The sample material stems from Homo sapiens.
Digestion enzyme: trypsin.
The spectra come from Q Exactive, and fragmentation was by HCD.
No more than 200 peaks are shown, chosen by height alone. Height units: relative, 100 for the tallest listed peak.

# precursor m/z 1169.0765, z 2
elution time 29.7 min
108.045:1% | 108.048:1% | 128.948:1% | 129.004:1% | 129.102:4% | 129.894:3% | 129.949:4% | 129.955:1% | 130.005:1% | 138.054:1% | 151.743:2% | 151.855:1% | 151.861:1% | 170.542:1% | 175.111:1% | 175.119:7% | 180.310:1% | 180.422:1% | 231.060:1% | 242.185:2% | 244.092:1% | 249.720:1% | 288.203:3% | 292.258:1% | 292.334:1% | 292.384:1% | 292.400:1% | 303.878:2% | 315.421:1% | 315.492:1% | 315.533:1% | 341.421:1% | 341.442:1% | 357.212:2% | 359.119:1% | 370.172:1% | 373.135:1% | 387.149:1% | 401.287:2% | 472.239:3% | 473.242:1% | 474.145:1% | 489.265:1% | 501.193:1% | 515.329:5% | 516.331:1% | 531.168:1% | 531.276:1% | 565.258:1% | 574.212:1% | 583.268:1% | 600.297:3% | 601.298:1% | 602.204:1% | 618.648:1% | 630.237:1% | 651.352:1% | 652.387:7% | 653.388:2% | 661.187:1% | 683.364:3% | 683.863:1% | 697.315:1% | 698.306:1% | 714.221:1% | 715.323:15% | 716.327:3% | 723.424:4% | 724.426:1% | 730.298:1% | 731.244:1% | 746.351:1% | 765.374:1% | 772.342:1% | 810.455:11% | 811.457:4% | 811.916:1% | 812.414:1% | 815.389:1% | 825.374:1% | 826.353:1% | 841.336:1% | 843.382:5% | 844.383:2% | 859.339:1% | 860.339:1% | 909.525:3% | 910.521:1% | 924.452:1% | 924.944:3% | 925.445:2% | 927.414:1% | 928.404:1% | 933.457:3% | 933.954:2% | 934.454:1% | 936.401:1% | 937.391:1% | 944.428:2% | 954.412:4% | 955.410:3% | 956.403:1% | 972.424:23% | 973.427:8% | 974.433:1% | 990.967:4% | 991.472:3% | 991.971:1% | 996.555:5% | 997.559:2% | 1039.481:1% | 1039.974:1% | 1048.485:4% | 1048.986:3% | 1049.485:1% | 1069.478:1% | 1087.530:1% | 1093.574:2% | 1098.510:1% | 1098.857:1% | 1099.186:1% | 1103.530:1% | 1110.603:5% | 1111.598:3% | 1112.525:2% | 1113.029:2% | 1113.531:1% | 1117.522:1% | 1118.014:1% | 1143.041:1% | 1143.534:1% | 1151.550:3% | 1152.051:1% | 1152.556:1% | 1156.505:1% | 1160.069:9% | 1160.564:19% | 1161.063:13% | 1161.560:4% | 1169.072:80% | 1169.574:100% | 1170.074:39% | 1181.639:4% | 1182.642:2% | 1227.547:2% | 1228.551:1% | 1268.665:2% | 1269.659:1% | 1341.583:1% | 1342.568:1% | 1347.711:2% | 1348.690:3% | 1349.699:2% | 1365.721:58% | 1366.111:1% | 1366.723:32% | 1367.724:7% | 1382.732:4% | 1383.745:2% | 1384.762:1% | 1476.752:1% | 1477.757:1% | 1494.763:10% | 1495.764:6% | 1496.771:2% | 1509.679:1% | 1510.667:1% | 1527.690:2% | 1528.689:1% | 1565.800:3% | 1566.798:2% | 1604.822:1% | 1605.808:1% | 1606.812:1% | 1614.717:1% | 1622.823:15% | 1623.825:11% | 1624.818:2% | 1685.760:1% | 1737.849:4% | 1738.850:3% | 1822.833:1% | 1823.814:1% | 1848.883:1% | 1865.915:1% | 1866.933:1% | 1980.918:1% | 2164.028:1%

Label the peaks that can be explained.
175.119: y1; 231.060: int(DD); 242.185: b2; 244.092: int(DQ); 288.203: y2; 357.212: b3; 359.119: int(DDQ); 370.172: int(PSAN); 373.135: int(DGAE); 401.287: y3; 472.239: b4; 473.242: b4 iso1; 474.145: int(DDQD); 515.329: y4; 516.331: y4 iso1; 583.268: b5-NH3; 600.297: b5; 601.298: b5 iso1; 652.387: y5; 653.388: y5 iso1; 683.364: y13 2+; 683.863: y13 2+ iso1; 697.315: b6-H2O; 715.323: b6; 716.327: b6 iso1; 723.424: y6; 724.426: y6 iso1; 772.342: b7; 810.455: y7; 811.457: y7 iso1; 811.916: y16 2+; 815.389: a8; 825.374: b8-H2O; 826.353: b8-NH3; 843.382: b8; 844.383: b8 iso1; 909.525: y8; 910.521: y8 iso1; 924.452: y18-H2O 2+; 924.944: y18-NH3 2+; 925.445: y18-NH3 2+ iso1; 933.457: y18 2+; 933.954: y18 2+ iso1; 934.454: y18 2+ iso2; 944.428: a9; 954.412: b9-H2O; 955.410: b9-H2O iso1; 972.424: b9; 973.427: b9 iso1; 974.433: b9 iso2; 990.967: y19 2+; 991.472: y19 2+ iso1; 991.971: y19 2+ iso2; 996.555: y9; 997.559: y9 iso1; 1039.481: y20-H2O 2+; 1039.974: y20-H2O 2+ iso1; 1048.485: y20 2+; 1048.986: y20 2+ iso1; 1049.485: y20 2+ iso2; 1069.478: b10; 1093.574: y10-NH3; 1103.530: y21-H2O 2+; 1110.603: y10; 1111.598: y10 iso1; 1112.525: y21 2+; 1113.029: y21 2+ iso1; 1113.531: y21 2+ iso2; 1156.505: b11; 1160.069: prec-H2O 2+; 1160.564: prec-NH3 2+; 1161.063: prec-NH3 2+ iso1; 1161.560: prec-NH3 2+ iso2; 1169.072: prec 2+; 1169.574: prec 2+ iso1; 1170.074: prec 2+ iso2; 1181.639: y11; 1182.642: y11 iso1; 1227.547: b12; 1228.551: b12 iso1; 1268.665: y12; 1269.659: y12 iso1; 1341.583: b13; 1347.711: y13-H2O; 1348.690: y13-NH3; 1349.699: y13-NH3 iso1; 1365.721: y13; 1366.723: y13 iso1; 1367.724: y13 iso2; 1476.752: y14-H2O; 1494.763: y14; 1495.764: y14 iso1; 1496.771: y14 iso2; 1509.679: b15-H2O; 1510.667: b15-NH3; 1527.690: b15; 1528.689: b15 iso1; 1565.800: y15; 1566.798: y15 iso1; 1604.822: y16-H2O; 1605.808: y16-NH3; 1606.812: y16-NH3 iso1; 1614.717: b16; 1622.823: y16; 1623.825: y16 iso1; 1624.818: y16 iso2; 1685.760: b17; 1737.849: y17; 1738.850: y17 iso1; 1848.883: y18-NH3; 1865.915: y18; 1866.933: y18 iso1; 1980.918: y19

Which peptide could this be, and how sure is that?
LKDDQDGAEPSANSVSAHNLLR (prob. 0.99)

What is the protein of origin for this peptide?
Spermatogenesis-associated protein 20 (SPATA20, Q8TB22), residues 634 to 655.

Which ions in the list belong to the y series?
y1, y2, y3, y4, y5, y6, y7, y8, y9, y10, y11, y12, y13, y14, y15, y16, y17, y18, y19, y20 and y21.

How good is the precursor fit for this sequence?
theoretical_mz=1169.0751; error=+1.2 ppm.

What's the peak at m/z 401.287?
The annotation at m/z 401.287 is y3, which stands for the last 3 residues (LLR), charge 1+.